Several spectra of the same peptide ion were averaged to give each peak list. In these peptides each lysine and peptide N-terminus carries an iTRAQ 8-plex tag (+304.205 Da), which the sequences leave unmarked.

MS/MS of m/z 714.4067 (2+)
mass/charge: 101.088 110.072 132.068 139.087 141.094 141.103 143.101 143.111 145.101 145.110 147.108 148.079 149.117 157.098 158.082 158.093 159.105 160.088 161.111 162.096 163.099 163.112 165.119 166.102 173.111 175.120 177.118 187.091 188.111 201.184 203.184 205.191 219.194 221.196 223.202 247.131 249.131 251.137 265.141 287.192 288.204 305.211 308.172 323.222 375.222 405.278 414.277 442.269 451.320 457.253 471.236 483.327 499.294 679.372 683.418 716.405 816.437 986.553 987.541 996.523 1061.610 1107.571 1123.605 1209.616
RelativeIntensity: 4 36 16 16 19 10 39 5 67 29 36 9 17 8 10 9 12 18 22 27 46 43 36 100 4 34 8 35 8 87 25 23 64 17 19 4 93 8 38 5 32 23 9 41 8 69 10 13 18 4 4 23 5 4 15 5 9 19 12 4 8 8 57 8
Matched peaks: [(110.072, "imm(H)"), (158.093, "y1-NH3"), (175.120, "y1"), (288.204, "y2"), (305.211, "whole tag"), (375.222, "b4(2+)"), (414.277, "a1"), (442.269, "b1"), (499.294, "b2"), (679.372, "y5"), (816.437, "y6"), (986.553, "y8"), (987.541, "y8 13C")]
Rank 1: HGLHYVELR
ID confidence: 0.90
Alternative assignments: none found
Formula: C58[13C]7H102N19[15N]O16
Explained intensity: 14%
Bonds covered: 6 of 8
Order taken from the database: Y5-E7

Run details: This sample is of Escherichia coli origin. The peptide ions were fragmented by HCD.